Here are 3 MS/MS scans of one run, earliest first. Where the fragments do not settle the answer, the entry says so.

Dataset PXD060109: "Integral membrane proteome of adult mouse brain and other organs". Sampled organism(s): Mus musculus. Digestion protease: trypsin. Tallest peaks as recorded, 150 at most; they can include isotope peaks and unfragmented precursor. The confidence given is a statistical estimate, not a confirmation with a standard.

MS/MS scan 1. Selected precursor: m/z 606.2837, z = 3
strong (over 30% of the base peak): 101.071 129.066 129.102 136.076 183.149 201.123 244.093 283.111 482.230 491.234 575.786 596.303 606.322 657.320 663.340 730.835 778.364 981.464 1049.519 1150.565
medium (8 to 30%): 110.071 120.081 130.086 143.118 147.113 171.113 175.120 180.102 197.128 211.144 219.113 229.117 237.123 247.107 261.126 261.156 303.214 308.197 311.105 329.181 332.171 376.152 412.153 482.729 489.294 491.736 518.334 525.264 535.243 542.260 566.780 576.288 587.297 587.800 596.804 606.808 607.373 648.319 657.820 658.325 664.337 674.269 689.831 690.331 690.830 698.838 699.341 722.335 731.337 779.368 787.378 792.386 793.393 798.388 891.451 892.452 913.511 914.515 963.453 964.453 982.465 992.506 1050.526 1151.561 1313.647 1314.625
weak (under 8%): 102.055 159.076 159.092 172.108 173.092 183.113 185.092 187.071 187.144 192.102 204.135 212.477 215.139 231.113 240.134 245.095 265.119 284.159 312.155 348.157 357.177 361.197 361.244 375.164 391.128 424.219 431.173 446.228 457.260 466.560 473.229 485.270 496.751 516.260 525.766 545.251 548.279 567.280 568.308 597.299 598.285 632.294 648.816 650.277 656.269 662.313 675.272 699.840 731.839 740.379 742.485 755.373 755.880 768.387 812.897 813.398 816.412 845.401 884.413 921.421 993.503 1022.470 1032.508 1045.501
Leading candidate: GADIM(ox)YTGTLDC(pam)WRK
Match probability: 90%
Calculated mass: 1815.8284 Da; Intensity explained: 42%; Backbone bonds with an ion: 13 of 14
Annotated peaks: 147.113 y1, 303.214 y2, 489.294 y3, 663.340 y4, 332.171 y4(2+), 778.364 y5, 891.451 y6, 446.228 y6(2+), 992.506 y7, 496.751 y7(2+), 1049.519 y8, 525.264 y8(2+), 1150.565 y9, 575.786 y9(2+), 657.320 y10(2+), 730.835 y11(2+), 787.378 y12(2+), 129.066 b2, 244.093 b3, 357.177 b4, 129.102 y1-18, 130.086 y1-17, 516.260 y8-18(2+), 566.780 y9-18(2+), 648.319 y10-18(2+), 698.838 y11-64(2+), 101.071 a2, 329.181 a4, 376.152 int DIM(ox), 412.153 int M(ox)YT, 136.076 immonium Y, 159.092 immonium W, 245.095 b3 iso1, 525.766 y8(2+) iso1, 567.280 y9-18(2+) iso1, 576.288 y9(2+) iso1, 648.816 y10-18(2+) iso1, 657.820 y10(2+) iso1, 658.325 y10(2+) iso2, 699.341 y11-64(2+) iso1, 699.840 y11-64(2+) iso2, 731.337 y11(2+) iso1, 731.839 y11(2+) iso2, 779.368 y5 iso1, 892.452 y6 iso1, 993.503 y7 iso1, 1050.526 y8 iso1, 1151.561 y9 iso1

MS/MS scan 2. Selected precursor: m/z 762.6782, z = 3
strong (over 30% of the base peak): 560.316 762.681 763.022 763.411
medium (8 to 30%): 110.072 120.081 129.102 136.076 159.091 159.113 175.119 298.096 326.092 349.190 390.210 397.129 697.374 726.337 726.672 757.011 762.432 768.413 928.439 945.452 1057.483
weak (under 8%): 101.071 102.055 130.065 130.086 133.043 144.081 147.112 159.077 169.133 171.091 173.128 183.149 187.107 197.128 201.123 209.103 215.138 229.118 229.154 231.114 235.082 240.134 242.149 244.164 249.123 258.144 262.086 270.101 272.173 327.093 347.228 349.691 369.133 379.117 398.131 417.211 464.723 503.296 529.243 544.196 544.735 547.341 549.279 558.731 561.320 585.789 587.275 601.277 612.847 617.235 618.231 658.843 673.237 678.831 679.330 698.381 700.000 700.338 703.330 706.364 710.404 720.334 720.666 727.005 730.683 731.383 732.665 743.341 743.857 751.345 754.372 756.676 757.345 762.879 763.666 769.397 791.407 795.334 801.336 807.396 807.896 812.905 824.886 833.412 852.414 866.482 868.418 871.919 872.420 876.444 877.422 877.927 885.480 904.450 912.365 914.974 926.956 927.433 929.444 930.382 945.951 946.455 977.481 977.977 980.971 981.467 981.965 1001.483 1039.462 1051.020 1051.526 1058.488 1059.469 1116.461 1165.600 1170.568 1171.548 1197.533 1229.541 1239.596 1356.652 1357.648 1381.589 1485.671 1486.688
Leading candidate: (fo)-C(cam)HAFEKEWIEC(cam)AHGIGGTR
Match probability: 85%
Other contenders: another sequence or form, probability 15%
Calculated mass: 2285.0106 Da; Intensity explained: 56%; Backbone bonds with an ion: 16 of 18
Annotated peaks: 175.119 y1, 390.210 y4, 503.296 y5, 560.316 y6, 697.374 y7, 349.190 y7(2+), 768.413 y8, 928.439 y9, 464.723 y9(2+), 1057.483 y10, 529.243 y10(2+), 1170.568 y11, 585.789 y11(2+), 1356.652 y12, 678.831 y12(2+), 743.341 y13(2+), 807.396 y14(2+), 871.919 y15(2+), 945.452 y16(2+), 980.971 y17(2+), 700.000 y18(3+), 326.092 b2, 397.129 b3, 544.196 b4, 673.237 b5, 801.336 b6, 930.382 b7, 1116.461 b8, 558.731 b8(2+), 1229.541 b9, 795.334 b12(2+), 1039.462 y10-18, 379.117 b3-18, 912.365 b7-18, 298.096 a2, 369.133 a3, 756.676 precursor-18(3+), 757.011 precursor-17(3+), 762.681 precursor(3+), 159.077 int GT, 209.103 int HA, 240.134 int EK-18, 258.144 int EK, 102.055 immonium E, 110.072 immonium H, 120.081 immonium F, 133.043 immonium C(cam), 159.091 immonium W, 327.093 b2 iso1, 349.691 y7(2+) iso1, 398.131 b3 iso1, 561.320 y6 iso1, 679.330 y12(2+) iso1, 698.381 y7 iso1, 700.338 y18(3+) iso1, 757.345 precursor-17(3+) iso1, 763.022 precursor(3+) iso1, 807.896 y14(2+) iso1, 872.420 y15(2+) iso1, 929.444 y9 iso1, 945.951 y16(2+) iso1, 946.455 y16(2+) iso2, 981.467 y17(2+) iso1, 981.965 y17(2+) iso2, 1058.488 y10 iso1, 1357.648 y12 iso1

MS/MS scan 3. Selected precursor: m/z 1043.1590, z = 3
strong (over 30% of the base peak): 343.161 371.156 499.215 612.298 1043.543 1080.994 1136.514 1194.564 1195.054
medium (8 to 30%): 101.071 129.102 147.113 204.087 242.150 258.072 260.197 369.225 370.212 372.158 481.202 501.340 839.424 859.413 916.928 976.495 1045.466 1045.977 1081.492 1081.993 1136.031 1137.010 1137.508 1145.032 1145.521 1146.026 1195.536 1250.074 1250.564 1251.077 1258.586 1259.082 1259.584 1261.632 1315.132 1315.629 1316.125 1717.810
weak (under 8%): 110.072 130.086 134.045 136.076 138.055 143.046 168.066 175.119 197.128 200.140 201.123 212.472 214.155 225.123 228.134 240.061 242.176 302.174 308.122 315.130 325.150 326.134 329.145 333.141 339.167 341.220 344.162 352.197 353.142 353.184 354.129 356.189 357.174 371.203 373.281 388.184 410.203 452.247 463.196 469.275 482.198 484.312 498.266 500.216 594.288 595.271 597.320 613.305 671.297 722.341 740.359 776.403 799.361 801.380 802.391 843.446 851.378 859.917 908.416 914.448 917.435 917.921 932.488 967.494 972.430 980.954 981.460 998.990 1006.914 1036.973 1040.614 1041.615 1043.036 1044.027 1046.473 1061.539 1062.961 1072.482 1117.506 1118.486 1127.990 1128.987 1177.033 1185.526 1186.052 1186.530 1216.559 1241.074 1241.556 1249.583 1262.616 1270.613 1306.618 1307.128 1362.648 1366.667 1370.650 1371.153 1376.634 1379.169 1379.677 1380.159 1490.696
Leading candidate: (fo)-NDLQLQVQAEQDNLNDAEERC(cam)DQLIK
Match probability: 80%
Other contenders: another sequence or form, probability 20%
Annotated peaks: 147.113 y1, 260.197 y2, 373.281 y3, 501.340 y4, 776.403 y6, 932.488 y7, 1061.539 y8, 1261.632 y10, 1376.634 y11, 1490.696 y12, 1717.810 y14, 859.413 y14(2+), 916.928 y15(2+), 980.954 y16(2+), 1045.466 y17(2+), 1080.994 y18(2+), 1145.032 y19(2+), 1194.564 y20(2+), 1258.586 y21(2+), 1315.132 y22(2+), 1379.169 y23(2+), 143.046 b1, 258.072 b2, 371.156 b3, 499.215 b4, 612.298 b5, 740.359 b6, 839.424 b7, 967.494 b8, 129.102 y1-18, 130.086 y1-17, 484.312 y4-17, 908.416 y15-17(2+), 972.430 y16-17(2+), 1036.973 y17-17(2+), 1072.482 y18-17(2+), 1136.031 y19-18(2+), 1136.514 y19-17(2+), 1186.052 y20-17(2+), 1249.583 y21-18(2+), 1250.074 y21-17(2+), 1306.618 y22-17(2+), 1370.650 y23-17(2+), 240.061 b2-18, 353.142 b3-18, 354.129 b3-17, 481.202 b4-18, 594.288 b5-18, 595.271 b5-17, 722.341 b6-18, 343.161 a3, 200.140 int QV-28, 214.155 int LQ-28, 228.134 int QV, 242.150 int LQ, 329.145 int QAE, 341.220 int LQV, 357.174 int DLQ, 469.275 int QLQV, 101.071 immonium Q, 344.162 a3 iso1, 372.158 b3 iso1, 500.216 b4 iso1, 613.305 b5 iso1, 859.917 y14(2+) iso1, 917.435 y15(2+) iso1, 981.460 y16(2+) iso1, 1045.977 y17(2+) iso1, 1046.473 y17(2+) iso2, 1081.492 y18(2+) iso1, 1081.993 y18(2+) iso2, 1137.010 y19-17(2+) iso1, 1137.508 y19-17(2+) iso2, 1259.082 y21(2+) iso1, 1259.584 y21(2+) iso2, 1307.128 y22-17(2+) iso1, 1315.629 y22(2+) iso1, 1316.125 y22(2+) iso2, 1371.153 y23-17(2+) iso1, 1379.677 y23(2+) iso1